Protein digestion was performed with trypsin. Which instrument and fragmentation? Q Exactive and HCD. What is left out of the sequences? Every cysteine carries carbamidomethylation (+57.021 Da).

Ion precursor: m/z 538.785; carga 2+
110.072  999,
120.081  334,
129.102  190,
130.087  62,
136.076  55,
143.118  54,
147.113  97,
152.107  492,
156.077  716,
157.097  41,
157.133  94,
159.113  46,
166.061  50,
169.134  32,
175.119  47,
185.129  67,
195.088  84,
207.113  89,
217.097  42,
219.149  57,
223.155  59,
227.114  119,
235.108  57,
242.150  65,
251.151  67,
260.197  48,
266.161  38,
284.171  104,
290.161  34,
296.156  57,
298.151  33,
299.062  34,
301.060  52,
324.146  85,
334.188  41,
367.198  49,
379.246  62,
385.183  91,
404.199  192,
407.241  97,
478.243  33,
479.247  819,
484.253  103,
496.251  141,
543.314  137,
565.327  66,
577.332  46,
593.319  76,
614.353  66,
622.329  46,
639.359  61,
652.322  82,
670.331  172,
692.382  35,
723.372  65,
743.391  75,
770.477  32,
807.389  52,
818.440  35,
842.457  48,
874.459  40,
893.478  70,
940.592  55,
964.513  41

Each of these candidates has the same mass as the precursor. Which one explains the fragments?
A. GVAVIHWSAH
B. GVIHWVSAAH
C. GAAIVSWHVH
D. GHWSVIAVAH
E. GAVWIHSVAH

B, i.e. GVIHWVSAAH.

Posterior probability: 99%
Peak assignments: {"110.072": "immonium H", "129.102": "a2", "156.077": "y1", "157.097": "b2", "223.155": "int IH-28", "227.114": "y2", "251.151": "int IH", "298.151": "y3", "324.146": "int HW", "379.246": "a4", "385.183": "y4", "404.199": "y7(2+)", "407.241": "b4", "484.253": "y5", "565.327": "a5", "593.319": "b5", "652.322": "y6-18", "670.331": "y6", "692.382": "b6", "807.389": "y7"}